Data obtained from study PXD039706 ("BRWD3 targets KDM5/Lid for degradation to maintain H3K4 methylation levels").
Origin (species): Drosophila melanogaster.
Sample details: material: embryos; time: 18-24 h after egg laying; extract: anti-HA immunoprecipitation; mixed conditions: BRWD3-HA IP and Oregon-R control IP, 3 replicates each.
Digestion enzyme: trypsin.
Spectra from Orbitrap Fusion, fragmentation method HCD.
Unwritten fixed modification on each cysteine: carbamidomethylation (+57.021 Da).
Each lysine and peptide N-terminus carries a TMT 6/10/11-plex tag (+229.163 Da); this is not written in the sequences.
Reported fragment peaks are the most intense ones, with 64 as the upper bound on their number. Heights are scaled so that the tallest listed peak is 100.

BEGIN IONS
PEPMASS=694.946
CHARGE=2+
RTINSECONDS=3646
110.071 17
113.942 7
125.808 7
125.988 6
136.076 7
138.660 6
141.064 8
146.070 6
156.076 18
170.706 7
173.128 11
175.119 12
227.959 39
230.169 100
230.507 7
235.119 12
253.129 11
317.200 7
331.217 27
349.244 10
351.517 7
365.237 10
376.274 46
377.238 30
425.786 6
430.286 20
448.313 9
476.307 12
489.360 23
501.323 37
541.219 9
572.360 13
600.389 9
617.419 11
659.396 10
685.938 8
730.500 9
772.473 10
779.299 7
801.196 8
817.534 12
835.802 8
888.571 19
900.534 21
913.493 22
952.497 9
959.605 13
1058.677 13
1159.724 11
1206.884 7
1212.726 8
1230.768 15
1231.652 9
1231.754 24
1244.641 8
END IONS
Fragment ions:
y1+ +K 376.274
y2+ +L 489.360
y3+ +Q 617.419
y4+ +L 730.500
y5+ +S 817.534
y6+ +A 888.571
y7+ +A 959.605
y8+ +V 1058.677
b1+ +T 331.217
b2+ +V 430.286
b3+ +A 501.323
b4+ +A 572.360
b5+ +S 659.396
b6+ +L 772.473
b7+ +Q 900.534
y3-NH3+ 600.389
p-H2O++ 685.938
whole tag 230.169
Peptide call: TVAASLQLK
Confidence: high
Also possible: -
Mods: only the fixed ones
Monoisotopic mass: 1387.8804 Da
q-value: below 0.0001
From protein: Large ribosomal subunit protein mL50 (mRpL50, Q9V3E3)
Organism: Drosophila melanogaster
Neutral mass: 1387.877 Da
Residues whose order the peaks leave open: none